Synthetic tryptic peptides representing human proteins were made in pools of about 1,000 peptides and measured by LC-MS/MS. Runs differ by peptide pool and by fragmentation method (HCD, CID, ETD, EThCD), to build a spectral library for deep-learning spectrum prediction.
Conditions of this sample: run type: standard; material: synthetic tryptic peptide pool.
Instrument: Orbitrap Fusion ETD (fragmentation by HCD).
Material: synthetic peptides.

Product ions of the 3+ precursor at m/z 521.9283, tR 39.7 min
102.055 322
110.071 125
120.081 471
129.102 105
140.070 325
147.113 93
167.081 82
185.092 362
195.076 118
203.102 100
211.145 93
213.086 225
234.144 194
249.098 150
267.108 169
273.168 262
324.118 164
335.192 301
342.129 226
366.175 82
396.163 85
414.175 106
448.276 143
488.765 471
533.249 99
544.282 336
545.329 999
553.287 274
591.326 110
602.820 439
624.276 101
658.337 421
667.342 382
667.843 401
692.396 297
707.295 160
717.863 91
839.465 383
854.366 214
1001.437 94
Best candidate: ETEVEHFFPLTSK (secure)
Modifications: none
Calculated mass: 1562.7617 Da
Precursor error: +0.9 ppm
Intensity explained: 86%
Bonds covered: 12 of 12
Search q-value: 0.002
Precursor neutral mass: 1562.763 Da
Assignments: y1 147.11; y2 234.14; y3 335.19; y4 448.28; y5 545.33; y5^2+ 273.17; y6 692.40; y7 839.47; y8^2+ 488.77; y9^2+ 553.29; y10^2+ 602.82; y11^2+ 667.34; y12^2+ 717.86; y1-H2O 129.10; y9-H2O^2+ 544.28; y11-H2O^2+ 658.34; b2-H2O 213.09; b3-H2O 342.13; b6-H2O 707.30; b7-H2O 854.37; b8-H2O 1001.44; a1 102.06; a2 203.10; int(PL) 211.15; int(EH-H2O) 249.10; int(EH) 267.11; int(VEH) 366.18; int(EHF-H2O) 396.16; int(EHF) 414.18; imm. H 110.07; imm. F 120.08; y11^2+ 13C 667.84